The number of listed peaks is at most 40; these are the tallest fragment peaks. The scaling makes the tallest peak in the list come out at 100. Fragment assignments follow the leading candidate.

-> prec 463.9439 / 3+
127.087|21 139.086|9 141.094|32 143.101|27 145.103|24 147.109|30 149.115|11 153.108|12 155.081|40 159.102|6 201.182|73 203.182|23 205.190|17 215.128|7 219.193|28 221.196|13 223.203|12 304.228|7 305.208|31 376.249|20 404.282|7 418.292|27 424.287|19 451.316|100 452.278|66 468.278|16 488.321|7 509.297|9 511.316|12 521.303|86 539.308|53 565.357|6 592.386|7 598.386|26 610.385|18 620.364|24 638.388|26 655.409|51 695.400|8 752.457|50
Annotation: int. PG-CO (127.09), int. PG (155.08), cleaved tag (305.21), a1 (424.29), y1 (451.32), b1 (452.28), a2 (511.32), b2-H2O (521.30), b2 (539.31), y2 (598.39), a3 (610.39), b3-H2O (620.36), b3 (638.39), y3 (655.41), y4 (752.46)
Assignment: (+304.21)-FSVPGFK(+304.21) [0.90]
Molecular formula: C53[13C]14H104N14[15N]2O15
Calculated mass: 1388.8277 Da
Mass error: -12.8 ppm
Matched intensity: 59%
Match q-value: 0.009
Protein: Neuroblast differentiation-associated protein AHNAK (AHNAK, Q09666)
Position in protein: 757-763

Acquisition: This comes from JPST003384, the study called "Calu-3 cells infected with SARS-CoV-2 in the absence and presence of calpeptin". Derived from Homo sapiens. Experimental condition: strain: Calu-3; material: cells. Digest: trypsin. Tandem mass spectra were obtained on TripleTOF 5600.